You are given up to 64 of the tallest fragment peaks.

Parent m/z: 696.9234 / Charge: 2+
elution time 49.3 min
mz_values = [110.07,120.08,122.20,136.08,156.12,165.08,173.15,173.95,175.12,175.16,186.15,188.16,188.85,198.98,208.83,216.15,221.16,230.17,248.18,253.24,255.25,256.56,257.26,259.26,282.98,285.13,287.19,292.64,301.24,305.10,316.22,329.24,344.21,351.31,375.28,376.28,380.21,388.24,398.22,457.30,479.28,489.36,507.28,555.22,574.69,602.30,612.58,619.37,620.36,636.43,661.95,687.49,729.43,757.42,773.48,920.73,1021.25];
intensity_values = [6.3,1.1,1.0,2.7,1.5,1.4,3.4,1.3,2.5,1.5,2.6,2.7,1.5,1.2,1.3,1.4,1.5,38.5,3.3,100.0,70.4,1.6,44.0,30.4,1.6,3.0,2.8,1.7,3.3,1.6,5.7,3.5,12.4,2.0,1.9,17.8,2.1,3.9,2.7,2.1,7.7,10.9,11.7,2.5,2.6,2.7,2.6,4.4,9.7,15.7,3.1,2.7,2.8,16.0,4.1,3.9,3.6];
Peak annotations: 376.28 = y1, 489.36 = y2, 636.43 = y3, 773.48 = y4, 344.21 = b1, 507.28 = b2, 620.36 = b3, 757.42 = b4, 316.22 = a1, 479.28 = a2, 729.43 = a4, 398.22 = LHF internal, 110.07 = immonium H, 120.08 = immonium F, 136.08 = immonium Y, 230.17 = tag ion
Call: (tmt)-NYLHFIK(tmt)
Estimated probability: 0.99
Calculated mass: 1391.8331 Da; Matched intensity: 33%; Cleavages seen: 6 of 6; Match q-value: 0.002; Measured neutral mass: 1391.832 Da; Residues whose order the peaks leave open: none

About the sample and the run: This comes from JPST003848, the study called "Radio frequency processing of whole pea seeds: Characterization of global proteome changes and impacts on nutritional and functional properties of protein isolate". Organism: Lathyrus oleraceus subsp. oleraceus. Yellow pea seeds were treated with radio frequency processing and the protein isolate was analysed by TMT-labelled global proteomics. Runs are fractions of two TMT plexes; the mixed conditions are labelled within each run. Conditions of this sample: material: seed protein isolate. Proteolysis: trypsin. Mass spectrometer used: Q Exactive.